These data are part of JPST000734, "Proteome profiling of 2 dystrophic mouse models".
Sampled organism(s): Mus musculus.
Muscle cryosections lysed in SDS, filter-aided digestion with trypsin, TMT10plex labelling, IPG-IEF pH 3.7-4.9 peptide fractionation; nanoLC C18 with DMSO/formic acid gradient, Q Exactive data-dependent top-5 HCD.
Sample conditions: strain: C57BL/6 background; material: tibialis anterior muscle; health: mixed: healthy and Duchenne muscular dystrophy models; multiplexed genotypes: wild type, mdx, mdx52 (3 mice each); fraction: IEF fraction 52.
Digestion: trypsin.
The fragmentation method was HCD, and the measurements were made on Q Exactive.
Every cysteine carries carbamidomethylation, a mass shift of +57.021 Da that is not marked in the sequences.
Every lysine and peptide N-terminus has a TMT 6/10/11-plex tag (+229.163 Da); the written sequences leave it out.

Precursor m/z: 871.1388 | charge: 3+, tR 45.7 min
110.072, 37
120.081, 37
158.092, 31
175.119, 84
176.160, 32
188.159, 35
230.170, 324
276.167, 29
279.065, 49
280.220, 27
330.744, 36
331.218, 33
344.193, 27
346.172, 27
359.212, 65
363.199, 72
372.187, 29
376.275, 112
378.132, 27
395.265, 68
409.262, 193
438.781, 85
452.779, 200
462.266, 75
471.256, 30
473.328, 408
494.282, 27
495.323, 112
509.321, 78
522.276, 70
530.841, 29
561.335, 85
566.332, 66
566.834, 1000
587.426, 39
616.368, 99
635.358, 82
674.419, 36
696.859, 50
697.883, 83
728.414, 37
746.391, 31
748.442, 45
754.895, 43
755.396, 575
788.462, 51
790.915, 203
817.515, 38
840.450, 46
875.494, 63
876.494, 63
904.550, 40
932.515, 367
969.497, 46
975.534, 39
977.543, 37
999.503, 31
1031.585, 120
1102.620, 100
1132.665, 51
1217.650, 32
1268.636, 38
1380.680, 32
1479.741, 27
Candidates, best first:
1. KTESIDVM(diox)DAVGSNIVVSTR, 90%
Formula: C104[13C]8H193N27[15N]2O39S | Calculated mass: 2610.3940 Da | Matched intensity: 72% | Cleavages seen: 18 of 19 | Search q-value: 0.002 | Species: Mus musculus | Neutral mass: 2610.395 Da
Fragment assignments:
158.09: y1-NH3
175.12: y1
230.17: intact tag
276.17: y2
279.07: internal M(diox)D
346.17: y3-NH3
363.20: y3
372.19: internal GSNI
378.13: internal DVM(diox)
409.26: b3 2+
452.78: b4 2+
462.27: y4
509.32: b5 2+
561.34: y5
566.83: b6 2+
587.43: b1
616.37: b7 2+
674.42: y6
697.88: b8 2+
746.39: b9-H2O 2+
755.40: b9 2+
788.46: y7
790.92: b10 2+
817.52: b3
840.45: b11 2+
875.49: y8
876.49: y8 13C
904.55: b4
932.52: y9
969.50: b14 2+
1031.59: y10
1102.62: y11
1132.67: b6
1217.65: y12
1380.68: y13
1479.74: y14